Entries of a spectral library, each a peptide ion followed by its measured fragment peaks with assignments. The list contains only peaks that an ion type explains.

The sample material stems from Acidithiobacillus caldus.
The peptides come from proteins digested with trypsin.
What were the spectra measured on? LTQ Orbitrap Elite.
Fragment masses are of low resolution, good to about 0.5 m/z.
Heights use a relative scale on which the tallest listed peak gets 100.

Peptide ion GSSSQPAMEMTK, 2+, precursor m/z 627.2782
<peaks>
> 301.0 (3) "b4-H2O"
> 319.1 (1) "b4"
> 379.2 (3) "y3"
> 429.1 (9) "b5-H2O"
> 447.2 (17) "b5"
> 448.2 (2) "b5 isotope"
> 508.2 (12) "y4"
> 546.2 (11) "y10-H2O 2+"
> 555.2 (11) "y10 2+"
> 618.3 (16) "precursor-H2O 2+"
> 639.3 (3) "y5"
> 710.3 (3) "y6"
> 728.3 (3) "b8-H2O"
> 746.3 (6) "b8"
> 807.4 (100) "y7"
> 808.3 (9) "y7 isotope"
> 875.4 (2) "b9"
> 935.4 (6) "y8"
> 936.4 (1) "y8 isotope"
> 1006.4 (2) "b10"
> 1022.4 (3) "y9"
</peaks>
Chance of being right: 0.99

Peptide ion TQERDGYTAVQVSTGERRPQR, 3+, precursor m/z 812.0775
<peaks>
> 356.7 (11) "y5 2+"
> 630.3 (11) "b5"
> 692.7 (6) "y18 3+"
> 760.1 (100) "b14-H2O 2+"
> 792.7 (63) "y14 2+"
> 902.9 (9) "y16 2+"
> 939.8 (3) "b17 2+"
> 951.5 (4) "b8"
> 1018.0 (3) "b18 2+"
> 1022.5 (4) "b9"
> 1130.6 (7) "b20 2+"
</peaks>
Chance of being right: 0.99

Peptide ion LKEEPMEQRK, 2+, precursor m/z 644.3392
<peaks>
> 242.1 (7) "b2"
> 371.2 (12) "b3"
> 429.3 (8) "b7 2+"
> 431.3 (43) "y3"
> 432.3 (15) "y3 isotope"
> 482.3 (8) "b4-H2O"
> 500.3 (14) "b4"
> 523.8 (14) "y8 2+"
> 571.3 (18) "b9 2+"
> 580.3 (42) "b5-NH3"
> 587.8 (22) "y9 2+"
> 635.3 (100) "precursor-H2O 2+"
> 788.4 (72) "y6"
> 789.4 (24) "y6 isotope"
> 857.5 (40) "b7"
> 858.5 (17) "b7 isotope"
> 917.5 (20) "y7"
> 918.5 (14) "y7 isotope"
> 1046.5 (32) "y8"
> 1047.5 (16) "y8 isotope"
</peaks>
Chance of being right: 0.99

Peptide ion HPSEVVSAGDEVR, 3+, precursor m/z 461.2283
<peaks>
> 274.2 (5) "y2"
> 323.7 (9) "y6 2+"
> 325.2 (14) "b6 2+"
> 367.2 (56) "y7 2+"
> 368.7 (16) "b7 2+"
> 395.2 (70) "b8-H2O 2+"
> 404.2 (25) "b8 2+"
> 432.7 (20) "b9 2+"
> 451.3 (12) "b4"
> 455.2 (21) "precursor-H2O 3+"
> 518.3 (16) "y4"
> 550.3 (17) "b5"
> 575.3 (100) "y5"
> 576.3 (17) "y5 isotope"
> 646.4 (14) "y6"
> 649.4 (29) "b6"
> 718.4 (6) "b7-H2O"
> 733.4 (24) "y7"
> 736.4 (8) "b7"
</peaks>
Chance of being right: 0.99